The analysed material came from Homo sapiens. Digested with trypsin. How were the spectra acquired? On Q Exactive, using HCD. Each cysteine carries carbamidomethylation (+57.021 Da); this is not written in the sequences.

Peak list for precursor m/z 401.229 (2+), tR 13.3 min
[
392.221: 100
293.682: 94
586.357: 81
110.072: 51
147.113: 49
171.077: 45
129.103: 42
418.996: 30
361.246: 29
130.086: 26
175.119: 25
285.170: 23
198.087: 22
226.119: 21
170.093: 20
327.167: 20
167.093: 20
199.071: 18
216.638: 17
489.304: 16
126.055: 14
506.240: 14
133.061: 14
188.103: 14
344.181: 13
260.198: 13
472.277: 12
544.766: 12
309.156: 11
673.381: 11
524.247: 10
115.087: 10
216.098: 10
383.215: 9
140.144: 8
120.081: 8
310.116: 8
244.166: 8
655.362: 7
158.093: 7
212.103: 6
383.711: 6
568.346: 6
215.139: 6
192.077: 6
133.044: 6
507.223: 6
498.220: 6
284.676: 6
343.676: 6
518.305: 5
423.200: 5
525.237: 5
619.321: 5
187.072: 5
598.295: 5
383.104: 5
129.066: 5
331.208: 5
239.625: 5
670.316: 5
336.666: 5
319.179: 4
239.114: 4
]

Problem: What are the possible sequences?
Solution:
  QSPQTLK (firm)

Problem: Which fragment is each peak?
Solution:
y(1)-18 129.103
y(1)-17 130.086
y(1) 147.113
a(2) 188.103
b(2)-18 198.087
b(2)-17 199.071
int(TL) 215.139
b(2) 216.098
int(PQ) 226.119
y(2) 260.198
y(5)-18^2 284.676
y(5)-17^2 285.170
y(5)^2 293.682
int(PQT-18) 309.156
int(PQT) 327.167
y(3) 361.246
precursor-18^2 392.221
b(4)-18 423.200
y(4)-17 472.277
y(4) 489.304
b(5)-18 524.247
b(5)-17 525.237
y(5)-18 568.346
y(5) 586.357

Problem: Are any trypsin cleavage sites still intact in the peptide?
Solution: None were missed.

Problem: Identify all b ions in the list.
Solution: b2.

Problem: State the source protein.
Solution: Serine/threonine-protein kinase VRK3 (VRK3, Q8IV63), residues 135 to 141.